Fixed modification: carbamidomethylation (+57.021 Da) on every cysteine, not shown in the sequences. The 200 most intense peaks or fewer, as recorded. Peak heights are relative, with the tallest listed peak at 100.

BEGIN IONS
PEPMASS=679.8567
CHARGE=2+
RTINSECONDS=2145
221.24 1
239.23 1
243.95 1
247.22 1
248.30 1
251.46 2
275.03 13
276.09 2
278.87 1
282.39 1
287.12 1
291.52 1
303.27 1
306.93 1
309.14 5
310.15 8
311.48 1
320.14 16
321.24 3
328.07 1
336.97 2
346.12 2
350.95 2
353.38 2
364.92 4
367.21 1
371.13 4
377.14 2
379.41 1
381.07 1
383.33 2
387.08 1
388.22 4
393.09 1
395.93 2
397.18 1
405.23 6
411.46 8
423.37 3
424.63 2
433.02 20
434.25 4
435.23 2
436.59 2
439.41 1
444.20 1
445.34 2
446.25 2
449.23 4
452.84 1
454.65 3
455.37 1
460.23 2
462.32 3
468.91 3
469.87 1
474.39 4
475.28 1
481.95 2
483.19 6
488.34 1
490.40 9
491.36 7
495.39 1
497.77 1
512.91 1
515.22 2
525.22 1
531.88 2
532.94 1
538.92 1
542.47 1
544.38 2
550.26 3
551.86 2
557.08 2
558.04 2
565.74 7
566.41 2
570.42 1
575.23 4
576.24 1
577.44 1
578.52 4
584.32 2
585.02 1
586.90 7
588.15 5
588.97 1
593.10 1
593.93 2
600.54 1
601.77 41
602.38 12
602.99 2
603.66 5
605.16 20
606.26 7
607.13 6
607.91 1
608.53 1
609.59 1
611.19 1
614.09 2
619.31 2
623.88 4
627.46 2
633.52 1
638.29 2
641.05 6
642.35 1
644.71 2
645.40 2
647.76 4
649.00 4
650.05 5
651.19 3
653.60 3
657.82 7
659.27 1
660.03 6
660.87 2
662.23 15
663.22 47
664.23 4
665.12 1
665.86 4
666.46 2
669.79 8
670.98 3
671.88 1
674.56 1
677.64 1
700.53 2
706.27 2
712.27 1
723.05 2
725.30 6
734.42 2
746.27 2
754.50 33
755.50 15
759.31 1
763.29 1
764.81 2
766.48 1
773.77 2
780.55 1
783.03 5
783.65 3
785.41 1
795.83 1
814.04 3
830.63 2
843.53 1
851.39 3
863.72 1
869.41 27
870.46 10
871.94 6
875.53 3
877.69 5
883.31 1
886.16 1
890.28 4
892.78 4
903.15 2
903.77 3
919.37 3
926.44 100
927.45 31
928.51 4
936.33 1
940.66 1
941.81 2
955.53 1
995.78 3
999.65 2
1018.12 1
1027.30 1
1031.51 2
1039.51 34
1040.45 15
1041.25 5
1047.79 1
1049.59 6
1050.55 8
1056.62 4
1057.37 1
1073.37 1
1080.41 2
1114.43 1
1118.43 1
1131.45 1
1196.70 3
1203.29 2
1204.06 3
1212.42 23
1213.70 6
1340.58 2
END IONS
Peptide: GVYIGDPSFLYK - firm
Matched intensity: 46% | Backbone bonds with an ion: 8 of 11 | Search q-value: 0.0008 | Species: Trypanosoma brucei | Stretches of unproven order: G1-V2, P7-F9
Annotation: 310.15 = y2, 320.14 = b3, 423.37 = y3, 433.02 = b4, 462.32 = a5, 490.40 = b5, 601.77 = y10(2+), 605.16 = b6, 606.26 = b6 M+1, 754.50 = y6, 755.50 = y6 M+1, 851.39 = y7-H2O, 869.41 = y7, 870.46 = y7 M+1, 926.44 = y8, 927.45 = y8 M+1, 1031.51 = b10-H2O, 1039.51 = y9, 1040.45 = y9 M+1, 1049.59 = b10, 1212.42 = b11

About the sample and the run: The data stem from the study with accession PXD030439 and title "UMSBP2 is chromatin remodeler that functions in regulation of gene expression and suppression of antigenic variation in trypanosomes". Source species: Trypanosoma brucei. The sample: material: cell lysate; treatment: affinity pull-down with TbUMSBP2 bait; extract: high-salt eluate, SDS-PAGE gel band, tryptic digest. Proteins were proteolysed with trypsin. Data were collected with CID fragmentation on LTQ Orbitrap. Expect fragment mass errors of up to 0.5 m/z.